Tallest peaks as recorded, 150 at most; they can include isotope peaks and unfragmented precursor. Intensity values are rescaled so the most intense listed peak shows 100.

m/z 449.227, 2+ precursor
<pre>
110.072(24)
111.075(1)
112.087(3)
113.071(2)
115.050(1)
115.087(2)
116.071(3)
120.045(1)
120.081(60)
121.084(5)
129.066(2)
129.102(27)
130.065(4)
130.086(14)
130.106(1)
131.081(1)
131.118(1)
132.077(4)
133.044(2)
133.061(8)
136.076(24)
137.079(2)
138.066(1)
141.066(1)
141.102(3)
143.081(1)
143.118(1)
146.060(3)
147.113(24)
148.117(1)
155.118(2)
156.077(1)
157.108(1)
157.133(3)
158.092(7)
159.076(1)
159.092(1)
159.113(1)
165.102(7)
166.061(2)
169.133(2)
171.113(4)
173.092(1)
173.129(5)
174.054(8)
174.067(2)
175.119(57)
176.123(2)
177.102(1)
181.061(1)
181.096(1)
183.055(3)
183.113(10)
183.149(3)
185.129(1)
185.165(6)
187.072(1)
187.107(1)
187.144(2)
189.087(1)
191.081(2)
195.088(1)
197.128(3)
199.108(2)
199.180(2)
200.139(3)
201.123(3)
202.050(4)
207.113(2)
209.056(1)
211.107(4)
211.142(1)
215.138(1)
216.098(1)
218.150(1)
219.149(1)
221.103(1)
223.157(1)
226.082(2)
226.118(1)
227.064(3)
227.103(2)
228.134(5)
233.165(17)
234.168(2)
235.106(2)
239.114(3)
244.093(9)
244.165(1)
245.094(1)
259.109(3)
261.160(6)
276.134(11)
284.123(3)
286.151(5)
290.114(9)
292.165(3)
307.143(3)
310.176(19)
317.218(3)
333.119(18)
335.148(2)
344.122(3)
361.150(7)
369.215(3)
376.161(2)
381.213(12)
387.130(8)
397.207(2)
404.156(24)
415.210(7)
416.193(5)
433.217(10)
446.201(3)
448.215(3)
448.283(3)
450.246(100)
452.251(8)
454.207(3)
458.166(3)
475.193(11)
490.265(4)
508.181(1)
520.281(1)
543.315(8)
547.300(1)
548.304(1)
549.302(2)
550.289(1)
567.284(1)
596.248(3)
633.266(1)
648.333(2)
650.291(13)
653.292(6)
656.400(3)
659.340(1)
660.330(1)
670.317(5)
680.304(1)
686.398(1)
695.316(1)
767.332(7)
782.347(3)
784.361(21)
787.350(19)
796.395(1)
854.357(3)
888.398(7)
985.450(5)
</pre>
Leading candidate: INW[+31.9898]AAYK, high
Mods: dioxidation on W3
Backbone bonds with an ion: 6 of 6
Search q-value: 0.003
Source protein: ATP synthase subunit d, mitochondrial (LOC118272318, A0A2H1W3Y3)
Taxon: Spodoptera frugiperda
Measured neutral mass: 896.439 Da
Residues the ladder does not order: none
Annotated peaks:
- y1-H2O, 129.102
- y1-NH3, 130.086
- y1-H2O 13C, 130.106
- imm Y, 136.076
- imm Y 13C, 137.079
- y1, 147.113
- y1 13C, 148.117
- imm W, 159.092
- a2, 200.139
- b2-NH3, 211.107
- b2, 228.134
- y2-H2O, 292.165
- y2, 310.176
- W[+31.9898]AA internal, 361.150
- y3, 381.213
- NW[+31.9898]A internal, 404.156
- b3, 446.201
- y4, 452.251
- NW[+31.9898]AA internal, 475.193
- y5-NH3, 653.292
- y5, 670.317
- y6-NH3, 767.332
- y6, 784.361

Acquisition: Species listed for the study: Spodoptera frugiperda and Trichoplusia ni. Sample details: strain: Sf21; material: cells; extract: tryptic peptides, high pH reversed-phase prefractionated; method: MaxQuant Andromeda peak list, HCD FTMS. For digestion, trypsin was used. Multiply charged fragments may be listed at their singly charged m/z, since the data were charge-deconvoluted.